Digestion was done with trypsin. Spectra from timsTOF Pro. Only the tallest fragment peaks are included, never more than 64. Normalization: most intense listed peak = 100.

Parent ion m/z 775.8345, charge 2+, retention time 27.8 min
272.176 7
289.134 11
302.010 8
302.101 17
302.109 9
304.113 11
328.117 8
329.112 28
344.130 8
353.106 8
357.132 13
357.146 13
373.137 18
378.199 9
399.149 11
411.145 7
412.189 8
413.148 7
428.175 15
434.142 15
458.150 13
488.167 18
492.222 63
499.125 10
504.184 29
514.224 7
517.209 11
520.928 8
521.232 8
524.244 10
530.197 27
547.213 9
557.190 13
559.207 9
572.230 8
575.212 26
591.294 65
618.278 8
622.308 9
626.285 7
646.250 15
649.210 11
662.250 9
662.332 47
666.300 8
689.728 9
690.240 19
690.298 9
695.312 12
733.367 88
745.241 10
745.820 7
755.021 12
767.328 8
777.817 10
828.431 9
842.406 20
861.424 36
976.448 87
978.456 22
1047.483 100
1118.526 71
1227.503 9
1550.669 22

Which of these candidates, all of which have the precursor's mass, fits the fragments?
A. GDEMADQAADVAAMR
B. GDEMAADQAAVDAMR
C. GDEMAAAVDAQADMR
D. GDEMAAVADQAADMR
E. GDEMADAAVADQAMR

Chosen: B (GDEMAADQAAVDAMR). Matched b and y ions per candidate: 7 for A, 13 for B, 9 for C, 8 for D and 7 for E.

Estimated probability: 0.99
Assignments:
y2-NH3 289.134
b3 302.101
y4 492.222
b5 504.184
y10^2 524.244
b6 575.212
y5 591.294
a7 662.250
y6 662.332
b7 690.240
y7 733.367
precursor-NH3^2 767.328
y8 861.424
y9 976.448
y10 1047.483
y11 1118.526
b13-H2O 1227.503